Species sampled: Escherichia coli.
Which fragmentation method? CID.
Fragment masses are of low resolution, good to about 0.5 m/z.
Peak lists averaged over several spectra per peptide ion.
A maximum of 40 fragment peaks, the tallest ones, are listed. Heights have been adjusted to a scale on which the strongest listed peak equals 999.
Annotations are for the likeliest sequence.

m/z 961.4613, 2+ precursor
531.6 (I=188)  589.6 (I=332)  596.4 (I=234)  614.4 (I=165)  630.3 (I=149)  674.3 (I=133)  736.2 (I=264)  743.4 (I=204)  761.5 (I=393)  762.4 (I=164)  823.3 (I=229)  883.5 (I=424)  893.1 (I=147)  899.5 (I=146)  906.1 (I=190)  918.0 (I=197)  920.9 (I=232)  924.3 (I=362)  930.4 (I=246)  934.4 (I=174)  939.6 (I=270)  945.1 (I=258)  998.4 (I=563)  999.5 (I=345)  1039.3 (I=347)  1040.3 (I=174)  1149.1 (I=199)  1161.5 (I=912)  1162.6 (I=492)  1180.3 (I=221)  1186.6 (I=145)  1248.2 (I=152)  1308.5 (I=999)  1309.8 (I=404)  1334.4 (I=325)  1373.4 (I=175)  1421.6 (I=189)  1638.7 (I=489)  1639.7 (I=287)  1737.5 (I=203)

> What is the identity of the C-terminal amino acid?
Lysine (K)

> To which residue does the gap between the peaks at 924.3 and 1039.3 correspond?
The spacing of 115.0 matches aspartate (D), whose residue mass is 115.0.

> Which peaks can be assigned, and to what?
614.4,b6
736.2,y7
743.4,b7-H2O
761.5,b7
762.4,b7 13C
883.5,y8
918.0,y16++
924.3,b8
998.4,y9
999.5,y9 13C
1039.3,b9
1040.3,b9 13C
1161.5,y10
1162.6,y10 13C
1186.6,b10
1308.5,y11
1421.6,y12
1638.7,y14
1639.7,y14 13C
1737.5,y15

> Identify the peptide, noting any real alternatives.
SPVGC(+57.02)LFYDFFGGNTLK
Estimated probability: 0.99

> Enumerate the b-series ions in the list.
b6, b7, b8, b9 and b10.

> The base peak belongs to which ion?
m/z 1308.5 is assigned as y11, that is, the last 11 residues (FYDFFGGNTLK), charge 1+.